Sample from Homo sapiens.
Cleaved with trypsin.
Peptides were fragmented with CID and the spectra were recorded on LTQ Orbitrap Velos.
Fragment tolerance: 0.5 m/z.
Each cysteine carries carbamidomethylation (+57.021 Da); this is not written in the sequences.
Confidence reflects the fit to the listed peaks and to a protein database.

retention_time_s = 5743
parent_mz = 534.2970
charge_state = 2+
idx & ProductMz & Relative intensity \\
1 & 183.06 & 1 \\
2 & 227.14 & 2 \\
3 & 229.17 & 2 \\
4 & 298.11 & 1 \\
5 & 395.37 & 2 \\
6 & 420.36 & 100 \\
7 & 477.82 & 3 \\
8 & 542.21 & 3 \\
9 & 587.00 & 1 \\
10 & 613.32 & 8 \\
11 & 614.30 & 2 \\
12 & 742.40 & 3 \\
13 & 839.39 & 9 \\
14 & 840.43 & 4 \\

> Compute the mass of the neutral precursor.
Take the m/z, subtract 1.00728, multiply what remains by 2, and you get 1066.579 Da.

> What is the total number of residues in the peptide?
9 residues.

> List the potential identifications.
IDPEAFITR(+6)
Reliability: 0.99

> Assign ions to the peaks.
[(395.37, "y(3) +ITR(+6)"), (542.21, "y(4) +F"), (613.32, "y(5) +A"), (742.40, "y(6) +E"), (839.39, "y(7) +P"), (420.36, "y(7) 2+"), (477.82, "y(8) 2+ +D"), (229.17, "b(2) +ID"), (298.11, "a(3)"), (614.30, "y(5) iso1"), (840.43, "y(7) iso1")]

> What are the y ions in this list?
y3, y4, y5, y6, y7 and y8.

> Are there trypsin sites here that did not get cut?
The peptide contains none.